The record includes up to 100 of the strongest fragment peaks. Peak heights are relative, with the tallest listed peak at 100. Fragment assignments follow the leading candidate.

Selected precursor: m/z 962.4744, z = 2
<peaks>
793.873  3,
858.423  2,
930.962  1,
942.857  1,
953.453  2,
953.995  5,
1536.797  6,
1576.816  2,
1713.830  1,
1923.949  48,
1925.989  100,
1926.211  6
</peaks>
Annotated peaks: {"y14+": 1536.797, "precursor+": 1923.949}
Potential peptides:
- SATQPATAETQHIADQVR (45%)

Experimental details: This sample is of Homo sapiens origin. Conditions of this sample: material: esophageal biopsy. Protein cleavage by trypsin. Recorded on timsTOF Pro 2.